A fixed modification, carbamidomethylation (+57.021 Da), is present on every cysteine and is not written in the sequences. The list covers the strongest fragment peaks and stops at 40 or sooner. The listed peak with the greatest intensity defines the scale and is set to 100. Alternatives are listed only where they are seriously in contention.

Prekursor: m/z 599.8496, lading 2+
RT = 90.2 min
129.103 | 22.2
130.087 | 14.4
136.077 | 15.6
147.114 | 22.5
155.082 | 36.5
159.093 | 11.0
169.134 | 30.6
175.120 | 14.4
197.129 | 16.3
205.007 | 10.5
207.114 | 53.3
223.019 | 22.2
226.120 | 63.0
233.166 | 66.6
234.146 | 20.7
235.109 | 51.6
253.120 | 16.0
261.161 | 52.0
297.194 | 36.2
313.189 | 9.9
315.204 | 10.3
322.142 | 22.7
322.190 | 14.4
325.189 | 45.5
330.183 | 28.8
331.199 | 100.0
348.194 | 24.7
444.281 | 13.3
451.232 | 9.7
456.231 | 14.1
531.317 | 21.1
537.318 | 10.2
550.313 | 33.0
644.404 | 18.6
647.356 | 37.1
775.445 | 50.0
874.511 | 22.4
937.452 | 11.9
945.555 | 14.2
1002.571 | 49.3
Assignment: VPGAVMLSLPSK, 0.99
Mods: none; Calculated mass: 1197.6791 Da; Precursor error: +4.6 ppm; Matched intensity: 58%; Protein's organism: Bombyx mori; Measured neutral mass: 1197.685 Da
Fragment assignments:
m/z 331.199: y3
m/z 226.120: internal PGA
m/z 775.445: y7
m/z 1002.571: y10
m/z 325.189: b4
m/z 155.082: internal PG
m/z 297.194: a4
m/z 550.313: y11++
m/z 169.134: a2
m/z 147.114: y1
m/z 874.511: y8
m/z 129.103: y1-H2O
m/z 531.317: y5
m/z 234.146: y2
m/z 644.404: y6
m/z 197.129: b2
m/z 130.087: y1-NH3
m/z 945.555: y9
m/z 456.231: internal PGAVM
m/z 444.281: y4
m/z 313.189: y3-H2O

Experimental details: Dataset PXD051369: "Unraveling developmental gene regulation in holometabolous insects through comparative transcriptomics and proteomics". Organism: Bombyx mori. Recorded for this sample: material: whole animal; time: egg, freshly laid (white); stage: egg. The digest was prepared with trypsin. These are HCD spectra acquired on Orbitrap Exploris 480.